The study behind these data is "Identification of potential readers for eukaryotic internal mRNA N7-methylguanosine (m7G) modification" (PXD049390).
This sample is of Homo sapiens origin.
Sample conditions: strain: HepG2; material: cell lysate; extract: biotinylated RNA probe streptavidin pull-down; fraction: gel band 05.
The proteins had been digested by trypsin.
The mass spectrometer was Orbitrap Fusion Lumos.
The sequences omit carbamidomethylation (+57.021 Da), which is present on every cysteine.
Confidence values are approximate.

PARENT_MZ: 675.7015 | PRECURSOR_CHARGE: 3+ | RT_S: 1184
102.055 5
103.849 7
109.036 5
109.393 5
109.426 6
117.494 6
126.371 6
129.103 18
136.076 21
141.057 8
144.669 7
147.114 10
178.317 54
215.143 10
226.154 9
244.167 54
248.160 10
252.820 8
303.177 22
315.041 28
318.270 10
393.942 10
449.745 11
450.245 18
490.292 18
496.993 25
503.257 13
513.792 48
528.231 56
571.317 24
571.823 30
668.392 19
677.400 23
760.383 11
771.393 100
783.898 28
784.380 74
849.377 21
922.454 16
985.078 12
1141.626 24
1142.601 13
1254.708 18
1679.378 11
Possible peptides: {"KPVKVEAPEYIPISDDPK": "fairly confident"}
Mods: none
Chemical formula: C93H149N21O29
Bonds covered: 5 of 17
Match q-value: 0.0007
Source protein: Lysine-rich nucleolar protein 1 (KNOP1, Q1ED39)
Position in protein: 246-263
Species: Homo sapiens
Peak annotations: 771.393 (y7), 528.231 (int(PISDD)), 244.167 (y2), 571.823 (b10++ 13C), 1141.626 (b10), 571.317 (b10++), 136.076 (imm Y), 129.103 (y1-H2O), 1254.708 (b11), 147.114 (y1), 226.154 (b2), 102.055 (imm E)